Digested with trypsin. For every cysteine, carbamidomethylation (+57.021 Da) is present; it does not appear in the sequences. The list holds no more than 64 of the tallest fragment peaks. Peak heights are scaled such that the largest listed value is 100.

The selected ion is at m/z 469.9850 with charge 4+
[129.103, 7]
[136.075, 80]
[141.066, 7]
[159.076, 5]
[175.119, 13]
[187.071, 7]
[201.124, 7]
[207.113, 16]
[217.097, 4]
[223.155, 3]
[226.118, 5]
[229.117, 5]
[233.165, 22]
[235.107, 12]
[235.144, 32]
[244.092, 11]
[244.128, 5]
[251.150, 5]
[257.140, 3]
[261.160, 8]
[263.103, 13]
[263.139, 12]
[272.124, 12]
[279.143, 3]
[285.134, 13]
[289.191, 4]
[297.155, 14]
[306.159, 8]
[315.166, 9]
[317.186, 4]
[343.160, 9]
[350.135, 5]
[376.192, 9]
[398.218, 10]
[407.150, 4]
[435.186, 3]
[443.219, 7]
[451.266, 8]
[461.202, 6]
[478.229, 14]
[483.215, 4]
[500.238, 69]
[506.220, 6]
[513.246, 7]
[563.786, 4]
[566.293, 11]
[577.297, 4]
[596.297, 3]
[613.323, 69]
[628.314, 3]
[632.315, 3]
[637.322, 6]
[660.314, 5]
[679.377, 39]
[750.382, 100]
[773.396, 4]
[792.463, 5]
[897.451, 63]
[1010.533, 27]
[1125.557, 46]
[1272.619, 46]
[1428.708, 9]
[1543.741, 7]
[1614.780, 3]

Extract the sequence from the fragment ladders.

For precursor m/z 469.9850 and charge 4+: neutral mass 1875.911 Da.

y series, reading in from the C-terminus, initial value water plus a proton (19.018):
y1 175.119: +156.101 = R
y2 306.159: +131.040 = M
y3 443.219: +137.060 = H
y4 500.238: +57.019 = G
y5 613.323: +113.085 = L/I
y6 750.382: +137.059 = H
y7 897.451: +147.069 = F
y8 1010.533: +113.082 = L/I
y9 1125.557: +115.024 = D
y10 1272.619: +147.062 = F
y ion 1428.708: +156.089 = perhaps R, or G + V (order unknown)
y ion 1543.741: +115.033 = D
y ion 1614.780: +71.039 = A
Beyond the last y ion, up to the whole peptide (MH+): 262.14 = perhaps V + Y (order unknown)

b series (read from the N-terminus; start 1.007, a proton):
b2 263.139: +262.132 = perhaps V + Y (order unknown)
b ion 506.220: +243.081 = perhaps D + Q, or E + N, or G + W (order unknown)

Joining the ladders at b 506.220 and y 1428.708: 57.00 = G
Joining the ladders at b 506.220 and y 1272.619: 99.09 = V

Combined: [gap 262.132]ADGVFDLFHLGHMR. These steps give only the mass of each gap. L = Leu or Ile.

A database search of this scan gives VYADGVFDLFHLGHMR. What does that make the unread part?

- VY: calculated 262.132, observed 262.132
Peptide mass: 1875.909 Da (calculated).

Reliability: firm, 99%
Peak identities: [(136.075, "Imm-Y"), (159.076, "int. AD-CO"), (175.119, "y1"), (187.071, "int. AD"), (201.124, "int. DL-CO"), (207.113, "int. YA-CO"), (223.155, "int. HL-CO"), (229.117, "int. DL"), (233.165, "int. LF-CO"), (235.107, "int. YA"), (235.144, "a2"), (244.092, "int. ADG"), (251.150, "int. HL"), (257.140, "int. FH-CO"), (261.160, "int. LF"), (263.103, "int. FD"), (263.139, "b2"), (272.124, "int. DGV"), (285.134, "int. FH"), (306.159, "y2"), (343.160, "int. ADGV"), (350.135, "int. YAD"), (398.218, "int. LFH"), (443.219, "y3"), (478.229, "a5"), (483.215, "y4-NH3"), (500.238, "y4"), (506.220, "b5"), (513.246, "int. DLFH"), (596.297, "y5-NH3"), (613.323, "y5"), (628.314, "y10-NH3++"), (750.382, "y6"), (897.451, "y7"), (1010.533, "y8"), (1125.557, "y9"), (1272.619, "y10"), (1428.708, "y12"), (1543.741, "y13"), (1614.780, "y14")]